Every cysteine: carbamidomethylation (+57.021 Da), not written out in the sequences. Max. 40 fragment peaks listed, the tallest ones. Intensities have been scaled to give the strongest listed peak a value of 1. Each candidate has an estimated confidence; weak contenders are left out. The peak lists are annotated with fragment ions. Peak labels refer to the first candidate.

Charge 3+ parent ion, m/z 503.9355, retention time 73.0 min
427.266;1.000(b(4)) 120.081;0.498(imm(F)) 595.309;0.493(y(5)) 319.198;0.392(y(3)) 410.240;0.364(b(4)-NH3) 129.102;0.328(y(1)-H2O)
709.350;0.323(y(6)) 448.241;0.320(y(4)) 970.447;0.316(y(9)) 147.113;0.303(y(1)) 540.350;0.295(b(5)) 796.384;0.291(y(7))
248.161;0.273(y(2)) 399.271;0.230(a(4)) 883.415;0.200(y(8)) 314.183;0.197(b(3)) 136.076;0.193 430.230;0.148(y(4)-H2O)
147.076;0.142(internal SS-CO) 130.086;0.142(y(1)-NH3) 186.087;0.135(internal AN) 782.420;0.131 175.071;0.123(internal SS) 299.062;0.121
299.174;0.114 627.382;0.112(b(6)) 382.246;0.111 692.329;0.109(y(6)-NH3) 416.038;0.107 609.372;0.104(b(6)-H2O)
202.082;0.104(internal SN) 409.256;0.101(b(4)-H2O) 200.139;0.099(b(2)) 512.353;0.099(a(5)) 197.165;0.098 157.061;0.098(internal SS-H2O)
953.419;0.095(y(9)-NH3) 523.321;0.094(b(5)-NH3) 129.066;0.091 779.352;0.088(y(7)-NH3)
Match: KANLLSSSNFEATK (prob. 99%)
Calculated mass: 1508.7835 Da
Intensity explained: 89%
Bonds covered: 12 of 13
Organism: Saccharomyces cerevisiae
Cleavage: one end was not made by the enzyme
Residues the ladder does not order: K1-A2

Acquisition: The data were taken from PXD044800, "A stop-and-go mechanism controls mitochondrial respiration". Sample from Saccharomyces cerevisiae. The proteins were cleaved with trypsin. Data acquired on Orbitrap Exploris 480.